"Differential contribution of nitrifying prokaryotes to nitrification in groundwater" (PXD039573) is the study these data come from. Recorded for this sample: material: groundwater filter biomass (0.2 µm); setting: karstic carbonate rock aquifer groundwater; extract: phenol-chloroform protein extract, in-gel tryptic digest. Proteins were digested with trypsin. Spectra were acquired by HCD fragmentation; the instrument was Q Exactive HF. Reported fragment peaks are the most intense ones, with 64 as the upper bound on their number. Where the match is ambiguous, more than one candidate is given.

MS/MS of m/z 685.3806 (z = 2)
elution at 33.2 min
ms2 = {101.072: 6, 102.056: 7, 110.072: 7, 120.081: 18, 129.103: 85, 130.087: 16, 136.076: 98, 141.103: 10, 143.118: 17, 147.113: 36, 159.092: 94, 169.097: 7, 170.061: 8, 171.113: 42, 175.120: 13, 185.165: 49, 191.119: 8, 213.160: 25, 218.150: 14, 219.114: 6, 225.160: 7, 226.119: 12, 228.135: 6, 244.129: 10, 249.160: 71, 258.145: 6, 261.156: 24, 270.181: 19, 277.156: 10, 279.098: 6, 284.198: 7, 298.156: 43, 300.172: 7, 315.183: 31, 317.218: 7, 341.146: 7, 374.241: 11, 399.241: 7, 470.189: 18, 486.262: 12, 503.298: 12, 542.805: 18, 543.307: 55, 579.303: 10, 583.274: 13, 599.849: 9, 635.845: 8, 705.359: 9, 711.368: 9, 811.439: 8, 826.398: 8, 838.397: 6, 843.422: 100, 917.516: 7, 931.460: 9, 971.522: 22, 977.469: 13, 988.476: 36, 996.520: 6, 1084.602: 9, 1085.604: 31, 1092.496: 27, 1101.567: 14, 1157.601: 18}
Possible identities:
- VLWKPNEEINK (confident, 99%)
Formula: C63H100N16O18
Calculated mass: 1368.7402 Da
Intensity explained: 44%
Neutral mass: 1368.747 Da
Residues whose order the peaks leave open: P5-E8
Annotated peaks: y1+ = 147.113 | y2+ = 261.156 | y3+ = 374.241 | y7+ = 843.422 | y8+ = 971.522 | y8++ = 486.262 | y9+ = 1157.601 | y9++ = 579.303 | y10++ = 635.845 | b2+ = 213.160 | b3+ = 399.241 | b8+ = 996.520 | y1-H2O+ = 129.103 | y1-NH3+ = 130.087 | y2-NH3+ = 244.129 | y7-NH3+ = 826.398 | a2+ = 185.165 | internal PNE = 341.146 | internal PNEE = 470.189 | internal PNEEI = 583.274 | imm. E = 102.056 | imm. W = 159.092